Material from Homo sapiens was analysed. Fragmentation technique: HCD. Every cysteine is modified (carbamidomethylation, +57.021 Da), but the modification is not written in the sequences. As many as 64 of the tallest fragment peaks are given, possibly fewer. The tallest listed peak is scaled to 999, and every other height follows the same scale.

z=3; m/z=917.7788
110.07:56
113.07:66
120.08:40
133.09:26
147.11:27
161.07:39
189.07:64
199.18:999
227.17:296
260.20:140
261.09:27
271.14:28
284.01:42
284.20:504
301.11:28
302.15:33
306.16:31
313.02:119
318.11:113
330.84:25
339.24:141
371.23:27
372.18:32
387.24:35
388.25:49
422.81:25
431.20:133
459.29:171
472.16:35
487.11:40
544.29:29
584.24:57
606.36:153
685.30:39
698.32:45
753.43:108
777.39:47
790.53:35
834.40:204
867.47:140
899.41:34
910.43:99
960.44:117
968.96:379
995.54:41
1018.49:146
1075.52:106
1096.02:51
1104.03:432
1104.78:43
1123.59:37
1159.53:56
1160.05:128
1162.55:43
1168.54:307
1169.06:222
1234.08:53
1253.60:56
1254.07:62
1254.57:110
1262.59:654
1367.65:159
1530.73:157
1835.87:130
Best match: LIGMEGNVTPAHYDEQQNFFAQIK via the M+1 peak
Probability: 0.90
Competing matches: n/a
Mods: none; Formula: C123H184N32O38S; Order not fixed by the main ion series: P10-A11, D14-E15
Labelled peaks: 199.18 (a2); 1262.59 (y22^2); 284.20 (b3); 1104.03 (y19^2); 968.96 (y16^2); 1168.54 (y20^2); 227.17 (b2); 834.40 (y13^2); 459.29 (y4); 1367.65 (y11); 1530.73 (y12); 606.36 (y5); 1018.49 (y17^2); 260.20 (y2); 867.47 (y7); 431.20 (internal IGME); 1835.87 (y15); 1160.05 (y20-NH3^2); 960.44 (y16-NH3^2); 318.11 (internal GME); 1254.57 (y22-NH3^2 isotope); 753.43 (y6); 1075.52 (y18^2); 189.07 (internal GM); 1254.07 (y22-NH3^2); 584.24 (internal PAHYD); 1159.53 (y20-H2O^2); 110.07 (immonium H); 1234.08 (y21^2); 388.25 (y3); 698.32 (b7-NH3); 995.54 (y8); 120.08 (immonium F); 161.07 (internal GM-CO); 1123.59 (y9); 302.15 (internal IGM); 372.18 (internal GNVT); 306.16 (internal PAH); 544.29 (b5); 301.11 (internal EGN); 147.11 (y1); 371.23 (y3-NH3); 261.09 (internal ME)